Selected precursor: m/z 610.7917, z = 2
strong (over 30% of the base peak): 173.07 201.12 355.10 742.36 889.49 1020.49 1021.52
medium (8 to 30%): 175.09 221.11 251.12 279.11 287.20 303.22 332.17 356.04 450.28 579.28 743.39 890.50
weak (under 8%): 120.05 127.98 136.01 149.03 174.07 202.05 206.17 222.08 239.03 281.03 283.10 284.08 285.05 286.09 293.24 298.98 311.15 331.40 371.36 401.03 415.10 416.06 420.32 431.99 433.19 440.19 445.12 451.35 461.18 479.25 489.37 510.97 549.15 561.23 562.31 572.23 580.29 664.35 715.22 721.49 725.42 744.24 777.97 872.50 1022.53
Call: SIMFYEFQR
ID confidence: 99%
Modified residues: none | Molecular formula: C57H81N13O15S | Monoisotopic mass: 1219.5696 Da | Error: -0.6 ppm | Intensity explained: 68% | From protein: Endoglucanase G (celCCG, P37700) | Residues: 48-56 | Protein's organism: Ruminiclostridium cellulolyticum
Peak identities: 173.07: a2, 889.49: y6, 742.36: y5, 1020.49: y7, 201.12: b2, 1021.52: y7 isotope, 890.50: y6 isotope, 579.28: y4, 743.39: y5 isotope, 332.17: b3, 450.28: y3, 175.09: y1, 303.22: y2, 580.29: y4 isotope, 136.01: immonium Y, 120.05: immonium F, 433.19: y3-NH3, 562.31: y4-NH3, 725.42: y5-NH3, 872.50: y6-NH3, 461.18: b4-H2O, 479.25: b4, 561.23: y4-H2O

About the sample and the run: Conditions of this sample: organism: Ruminiclostridium cellulolyticum + Desulfovibrio vulgaris + Methanospirillum hungatei + Methanosaeta concilii; strain: H10 + Hildenborough + JF-1 + GP6; material: cells (quad-culture cell pellet); medium: modified VM medium with 10 g/L cellulose. Digestion protease: trypsin. The instrument was LTQ Orbitrap Elite, and the fragmentation method was HCD. Low-resolution MS/MS; allow 0.5 m/z on fragment masses.